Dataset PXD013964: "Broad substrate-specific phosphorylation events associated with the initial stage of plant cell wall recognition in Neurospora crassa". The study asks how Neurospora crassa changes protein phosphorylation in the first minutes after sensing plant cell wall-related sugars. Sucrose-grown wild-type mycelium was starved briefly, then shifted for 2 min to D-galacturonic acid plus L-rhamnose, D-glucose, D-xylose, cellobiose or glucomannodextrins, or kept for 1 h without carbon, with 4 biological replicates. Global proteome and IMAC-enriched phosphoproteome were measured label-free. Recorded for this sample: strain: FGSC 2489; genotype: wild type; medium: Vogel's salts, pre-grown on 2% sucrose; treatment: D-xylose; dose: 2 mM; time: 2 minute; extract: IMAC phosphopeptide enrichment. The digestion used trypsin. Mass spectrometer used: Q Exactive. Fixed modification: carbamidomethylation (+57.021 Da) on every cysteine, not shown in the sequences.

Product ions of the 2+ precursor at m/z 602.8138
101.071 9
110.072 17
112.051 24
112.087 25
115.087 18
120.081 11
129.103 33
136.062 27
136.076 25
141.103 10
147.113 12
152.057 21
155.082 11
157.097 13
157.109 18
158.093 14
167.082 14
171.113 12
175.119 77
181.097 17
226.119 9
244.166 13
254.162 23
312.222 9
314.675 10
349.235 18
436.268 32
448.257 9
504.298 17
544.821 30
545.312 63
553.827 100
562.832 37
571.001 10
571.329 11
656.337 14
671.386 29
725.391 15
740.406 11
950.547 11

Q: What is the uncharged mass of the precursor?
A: 1203.613 Da, from (m/z − 1.00728) × 2.

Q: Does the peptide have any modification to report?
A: Yes. Modification(s): phosphorylation on S4.

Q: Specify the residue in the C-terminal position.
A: The residue is arginine (R).

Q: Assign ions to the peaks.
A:
175.12	y1 +R
671.39	y6
254.16	b2 +RP
157.11	y1-H2O
158.09	y1-NH3
740.41	y7-H3PO4
950.55	y9-H3PO4
349.24	b3-H2O
436.27	b4-H3PO4
553.83	precursor-H3PO4++
112.09	imm. R-NH3

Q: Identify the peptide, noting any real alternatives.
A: RPLS(ph)PIATNR - 0.99

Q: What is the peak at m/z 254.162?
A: For m/z 254.162, the assignment is b2: the first 2 residues (RP), charge 1+.

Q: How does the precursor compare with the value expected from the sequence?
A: The calculated m/z comes out at 602.8135, for an error of +0.4 ppm.

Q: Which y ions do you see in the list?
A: y1 and y6.

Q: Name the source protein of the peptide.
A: Centrosomin N-terminal motif 1 domain-containing protein (NCU08700, V5INI5), residues 398 to 407.